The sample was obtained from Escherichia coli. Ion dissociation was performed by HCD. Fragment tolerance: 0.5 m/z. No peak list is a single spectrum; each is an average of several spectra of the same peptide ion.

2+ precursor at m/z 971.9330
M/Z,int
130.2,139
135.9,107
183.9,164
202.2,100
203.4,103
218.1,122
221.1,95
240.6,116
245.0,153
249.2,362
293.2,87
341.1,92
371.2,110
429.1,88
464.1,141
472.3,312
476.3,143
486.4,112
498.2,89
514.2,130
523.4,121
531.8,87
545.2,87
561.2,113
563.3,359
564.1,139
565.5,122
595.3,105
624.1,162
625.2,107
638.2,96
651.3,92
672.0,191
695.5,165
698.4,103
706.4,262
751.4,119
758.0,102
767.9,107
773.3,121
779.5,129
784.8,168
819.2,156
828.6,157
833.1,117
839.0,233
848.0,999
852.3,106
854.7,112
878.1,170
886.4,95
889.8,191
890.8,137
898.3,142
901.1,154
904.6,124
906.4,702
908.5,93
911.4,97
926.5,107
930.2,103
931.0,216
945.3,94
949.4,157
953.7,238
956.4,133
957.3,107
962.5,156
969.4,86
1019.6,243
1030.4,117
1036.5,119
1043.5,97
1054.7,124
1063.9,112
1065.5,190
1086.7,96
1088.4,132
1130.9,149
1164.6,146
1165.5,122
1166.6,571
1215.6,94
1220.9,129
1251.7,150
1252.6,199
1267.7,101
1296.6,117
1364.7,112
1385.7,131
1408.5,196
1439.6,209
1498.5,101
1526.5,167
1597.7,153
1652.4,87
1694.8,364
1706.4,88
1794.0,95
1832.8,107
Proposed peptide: M[+15.9949]TPASDGTFISIDDEEAK (99%)
Modifications: oxidation on M1
Theoretical neutral mass: 1941.8514 Da
Residues whose order the peaks leave open: M1-T2, D6-G7, S11-I12, A17-K18
Assignments:
130.2 → y1-NH3
218.1 → y2
221.1 → a2
249.2 → b2
476.3 → y4
706.4 → y6
848.0 → y16²⁺
906.4 → y8
1019.6 → y9
1166.6 → y10
1267.7 → y11
1439.6 → y13
1526.5 → y14
1597.7 → y15
1694.8 → y16